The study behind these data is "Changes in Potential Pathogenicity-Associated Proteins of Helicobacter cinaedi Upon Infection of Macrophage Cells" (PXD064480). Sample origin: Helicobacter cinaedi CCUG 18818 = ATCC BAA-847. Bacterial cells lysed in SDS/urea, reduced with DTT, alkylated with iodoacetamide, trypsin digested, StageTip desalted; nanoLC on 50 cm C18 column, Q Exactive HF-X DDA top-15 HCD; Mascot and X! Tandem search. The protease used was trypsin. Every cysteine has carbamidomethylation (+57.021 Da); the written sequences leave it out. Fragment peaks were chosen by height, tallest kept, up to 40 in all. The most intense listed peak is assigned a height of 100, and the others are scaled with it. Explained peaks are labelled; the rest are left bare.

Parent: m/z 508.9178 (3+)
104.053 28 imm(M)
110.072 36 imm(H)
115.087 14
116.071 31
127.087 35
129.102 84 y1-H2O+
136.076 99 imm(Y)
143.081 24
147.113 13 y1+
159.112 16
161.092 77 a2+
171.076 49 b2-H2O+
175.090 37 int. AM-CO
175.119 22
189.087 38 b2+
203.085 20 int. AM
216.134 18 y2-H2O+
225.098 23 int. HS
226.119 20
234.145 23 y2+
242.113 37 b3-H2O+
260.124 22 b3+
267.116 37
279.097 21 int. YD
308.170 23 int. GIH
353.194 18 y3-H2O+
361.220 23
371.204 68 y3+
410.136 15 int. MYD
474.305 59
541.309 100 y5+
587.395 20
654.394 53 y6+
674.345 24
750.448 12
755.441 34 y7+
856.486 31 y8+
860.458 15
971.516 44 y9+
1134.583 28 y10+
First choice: TSAMYDTTLGIHSK (confidence 99%)
Molecular formula: C65H105N17O23S | Calculated monoisotopic mass: 1523.7290 Da | Share of listed intensity explained: 75% | Backbone bonds with an ion: 11 of 13 | Protein: Diguanylate cyclase (GGDEF) domain protein (HCBAA847_0436, A0AAI8MLB4) | Location: 196-209 | Taxon: Helicobacter cinaedi | Observed mass: 1523.732 Da | Residues whose order the peaks leave open: T1-S2, G10-I11